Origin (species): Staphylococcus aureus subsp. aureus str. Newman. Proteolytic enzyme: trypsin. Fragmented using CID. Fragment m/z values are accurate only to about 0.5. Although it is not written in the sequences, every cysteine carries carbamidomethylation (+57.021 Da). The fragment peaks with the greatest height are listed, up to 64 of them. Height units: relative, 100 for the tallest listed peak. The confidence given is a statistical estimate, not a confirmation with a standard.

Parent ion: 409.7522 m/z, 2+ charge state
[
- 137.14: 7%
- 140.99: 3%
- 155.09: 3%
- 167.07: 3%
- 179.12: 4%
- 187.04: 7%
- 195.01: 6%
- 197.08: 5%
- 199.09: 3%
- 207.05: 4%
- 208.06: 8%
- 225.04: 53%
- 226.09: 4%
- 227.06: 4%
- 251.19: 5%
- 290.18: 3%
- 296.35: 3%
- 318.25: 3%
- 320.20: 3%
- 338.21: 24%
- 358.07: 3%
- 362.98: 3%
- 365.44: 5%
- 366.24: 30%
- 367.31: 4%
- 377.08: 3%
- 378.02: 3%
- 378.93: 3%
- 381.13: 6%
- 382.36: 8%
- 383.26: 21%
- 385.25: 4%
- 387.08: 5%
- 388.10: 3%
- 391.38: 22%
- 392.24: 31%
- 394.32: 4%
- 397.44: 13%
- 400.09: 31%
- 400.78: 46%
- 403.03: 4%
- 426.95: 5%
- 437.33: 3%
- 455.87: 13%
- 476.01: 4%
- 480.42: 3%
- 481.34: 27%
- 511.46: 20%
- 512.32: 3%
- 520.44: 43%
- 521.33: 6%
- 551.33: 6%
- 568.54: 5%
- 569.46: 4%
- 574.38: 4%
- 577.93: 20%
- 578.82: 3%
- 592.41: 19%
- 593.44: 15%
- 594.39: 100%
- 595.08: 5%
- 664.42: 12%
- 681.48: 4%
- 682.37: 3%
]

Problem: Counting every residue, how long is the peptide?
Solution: 7 residues long.

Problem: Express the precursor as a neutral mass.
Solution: 817.490 Da, which is the difference m/z − 1.00728 multiplied by 2.

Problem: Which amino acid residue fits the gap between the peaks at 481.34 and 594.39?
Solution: The gap amounts to 113.05; the matching residue is leucine or isoleucine (L/I) at residue mass 113.08.

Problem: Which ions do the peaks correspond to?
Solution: 137.14: y1-H2O | 155.09: y1 | 197.08: a2 | 207.05: b2-H2O | 225.04: b2 | 251.19: y2-NH3 | 320.20: b3-H2O | 338.21: b3 | 366.24: y6++ | 382.36: y3 | 400.78: p-H2O++ | 437.33: b4 | 481.34: y4 | 551.33: b5 | 594.39: y5 | 664.42: b6

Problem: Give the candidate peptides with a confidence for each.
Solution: SHLVNIK(+8)
ID confidence: high

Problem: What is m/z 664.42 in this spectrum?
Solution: mz=664.42; ion=b6; description=the first 6 residues (SHLVNI), charge 1+

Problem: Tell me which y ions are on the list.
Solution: y1, y3, y4, y5 and y6.

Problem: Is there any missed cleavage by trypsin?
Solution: Zero missed sites.

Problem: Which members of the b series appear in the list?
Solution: b2, b3, b4, b5 and b6.